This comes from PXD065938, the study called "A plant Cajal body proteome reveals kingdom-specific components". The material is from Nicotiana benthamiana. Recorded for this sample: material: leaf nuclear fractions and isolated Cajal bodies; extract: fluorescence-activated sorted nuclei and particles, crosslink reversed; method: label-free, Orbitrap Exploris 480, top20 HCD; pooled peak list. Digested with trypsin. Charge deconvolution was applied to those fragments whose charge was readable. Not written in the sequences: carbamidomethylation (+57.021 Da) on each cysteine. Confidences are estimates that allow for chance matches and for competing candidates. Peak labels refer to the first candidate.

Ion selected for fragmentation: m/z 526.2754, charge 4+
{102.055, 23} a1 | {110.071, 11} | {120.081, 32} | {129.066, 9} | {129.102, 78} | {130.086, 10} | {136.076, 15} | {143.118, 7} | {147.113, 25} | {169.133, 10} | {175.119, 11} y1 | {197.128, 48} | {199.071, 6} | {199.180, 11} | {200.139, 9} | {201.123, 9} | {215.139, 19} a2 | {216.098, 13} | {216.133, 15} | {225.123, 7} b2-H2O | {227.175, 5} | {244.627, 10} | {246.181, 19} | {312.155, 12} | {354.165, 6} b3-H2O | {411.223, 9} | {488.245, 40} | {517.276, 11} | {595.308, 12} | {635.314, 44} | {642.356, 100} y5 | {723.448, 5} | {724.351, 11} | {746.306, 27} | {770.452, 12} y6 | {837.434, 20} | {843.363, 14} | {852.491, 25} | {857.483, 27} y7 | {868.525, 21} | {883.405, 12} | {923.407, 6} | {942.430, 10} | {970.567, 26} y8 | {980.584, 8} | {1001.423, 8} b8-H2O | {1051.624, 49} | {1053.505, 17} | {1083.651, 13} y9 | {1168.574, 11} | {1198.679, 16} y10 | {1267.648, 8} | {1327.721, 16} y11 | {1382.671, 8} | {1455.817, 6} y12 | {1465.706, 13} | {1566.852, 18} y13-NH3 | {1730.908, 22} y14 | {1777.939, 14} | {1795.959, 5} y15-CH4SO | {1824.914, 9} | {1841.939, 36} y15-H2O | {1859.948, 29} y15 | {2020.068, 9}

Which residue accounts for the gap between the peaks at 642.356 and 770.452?
It works out to 128.096, which fits lysine (K) (residue mass 128.095).

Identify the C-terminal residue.
R (arginine).

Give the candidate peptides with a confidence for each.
{"EIEM[Oxidation]QKEDLLSKPEQIR": 0.99}

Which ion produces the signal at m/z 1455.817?
That's y12 at m/z 1455.817, in other words the last 12 residues (KEDLLSKPEQIR), charge 1+.

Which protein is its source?
Elongation factor Ts, mitochondrial (LOC104245598, A0A1U7Y8T5, Nicotiana sylvestris), residues 713 to 729 (shared; other genes: 2).